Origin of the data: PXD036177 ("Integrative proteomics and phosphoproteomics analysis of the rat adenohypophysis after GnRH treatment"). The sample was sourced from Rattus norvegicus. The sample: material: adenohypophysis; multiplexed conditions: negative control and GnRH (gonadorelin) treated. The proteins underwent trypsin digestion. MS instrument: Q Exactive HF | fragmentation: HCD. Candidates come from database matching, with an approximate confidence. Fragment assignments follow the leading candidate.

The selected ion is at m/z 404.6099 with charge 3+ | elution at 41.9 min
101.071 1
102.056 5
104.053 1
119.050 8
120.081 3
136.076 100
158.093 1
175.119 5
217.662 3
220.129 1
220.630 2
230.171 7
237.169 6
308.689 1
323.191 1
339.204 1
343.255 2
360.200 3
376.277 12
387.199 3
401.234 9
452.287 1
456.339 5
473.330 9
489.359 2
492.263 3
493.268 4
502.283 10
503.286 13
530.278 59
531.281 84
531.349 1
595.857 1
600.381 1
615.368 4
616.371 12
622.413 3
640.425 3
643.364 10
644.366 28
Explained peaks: intact tag 230.171; y2++ 237.169; b1 343.255; y1 376.277; b2 456.339; y2 473.330; b4-H2O 622.413; b4 640.425
Call: [+229.1629]-ILPSVPK[+229.1629] 90%
Modifications: a TMT 6/10/11-plex tag on the N-terminus and a TMT 6/10/11-plex tag on K7
Theoretical neutral mass: 1210.8055 Da
Error: +2.0 ppm
Cleavages seen: 5 of 6
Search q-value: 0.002
Protein's organism: Rattus norvegicus
Measured neutral mass: 1210.808 Da
Order not fixed by the main ion series: P3-S4